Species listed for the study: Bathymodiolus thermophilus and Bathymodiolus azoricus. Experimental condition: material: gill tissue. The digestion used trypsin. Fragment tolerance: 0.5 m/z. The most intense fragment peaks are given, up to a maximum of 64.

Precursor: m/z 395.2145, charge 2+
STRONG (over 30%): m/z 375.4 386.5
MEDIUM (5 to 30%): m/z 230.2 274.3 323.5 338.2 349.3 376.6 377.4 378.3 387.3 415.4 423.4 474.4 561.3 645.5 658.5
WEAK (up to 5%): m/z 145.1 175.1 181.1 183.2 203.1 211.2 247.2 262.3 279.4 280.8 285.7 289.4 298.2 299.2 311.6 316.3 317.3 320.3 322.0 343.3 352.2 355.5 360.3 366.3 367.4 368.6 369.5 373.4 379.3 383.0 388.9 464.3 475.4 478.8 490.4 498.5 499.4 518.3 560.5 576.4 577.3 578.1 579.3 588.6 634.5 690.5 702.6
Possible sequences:
1) SGGNVTVR: 99%
Chemical formula: C31H56N12O12
Theoretical neutral mass: 788.4141 Da
Precursor mass error: +0.5 ppm
Explained intensity: 50%
Bonds covered: 6 of 7
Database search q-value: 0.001
Observed mass: 788.414 Da
Identified fragments:
145.1 → b2
175.1 → y1
274.3 → y2
298.2 → b4-H2O
299.2 → b4-NH3
316.3 → b4
375.4 → y3
376.6 → y3 isotope
386.5 → precursor-H2O^2+
415.4 → b5
474.4 → y4
645.5 → y6
702.6 → y7